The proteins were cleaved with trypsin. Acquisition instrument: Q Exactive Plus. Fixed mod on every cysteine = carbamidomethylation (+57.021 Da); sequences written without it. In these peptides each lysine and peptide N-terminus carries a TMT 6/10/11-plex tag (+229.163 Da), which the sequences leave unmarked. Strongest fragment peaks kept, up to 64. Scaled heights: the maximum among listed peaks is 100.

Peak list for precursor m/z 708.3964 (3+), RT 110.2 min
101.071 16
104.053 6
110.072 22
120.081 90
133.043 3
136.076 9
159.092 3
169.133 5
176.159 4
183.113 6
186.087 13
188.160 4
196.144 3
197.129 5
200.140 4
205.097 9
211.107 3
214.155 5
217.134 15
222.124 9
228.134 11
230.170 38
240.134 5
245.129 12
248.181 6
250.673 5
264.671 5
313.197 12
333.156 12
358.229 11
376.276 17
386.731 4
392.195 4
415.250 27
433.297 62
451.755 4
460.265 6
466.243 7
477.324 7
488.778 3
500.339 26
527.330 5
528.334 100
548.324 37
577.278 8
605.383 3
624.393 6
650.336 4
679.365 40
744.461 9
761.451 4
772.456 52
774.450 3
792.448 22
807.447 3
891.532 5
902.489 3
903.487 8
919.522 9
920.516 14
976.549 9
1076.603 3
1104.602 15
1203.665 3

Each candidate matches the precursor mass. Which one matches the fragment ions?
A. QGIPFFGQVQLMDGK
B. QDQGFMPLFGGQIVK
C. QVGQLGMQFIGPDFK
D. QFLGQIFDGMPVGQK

A, which is QGIPFFGQVQLMDGK. Matched b and y ions: 14 for A, 2 for B, 3 for C and 2 for D.

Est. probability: 99%
Annotated peaks: y1 at 376.276; y2 at 433.297; y3 at 548.324; y4 at 679.365; y5 at 792.448; y6 at 920.516; b1 at 358.229; b2 at 415.250; b3 at 528.334; b5 at 772.456; b6 at 919.522; b7 at 976.549; b8 at 1104.602; b9 at 1203.665; y6-NH3 at 903.487; y6-H2O²⁺ at 451.755; b6-NH3 at 902.489; a3 at 500.339; a5 at 744.461; a6 at 891.532; a8 at 1076.603; int GQ at 186.087; int QV-CO at 200.140; int FG at 205.097; int PF-CO at 217.134; int QV at 228.134; int PF at 245.129; int FGQ at 333.156; int PFF at 392.195; int PFFGQ at 577.278; immonium Q at 101.071; immonium M at 104.053; immonium F at 120.081; whole tag at 230.170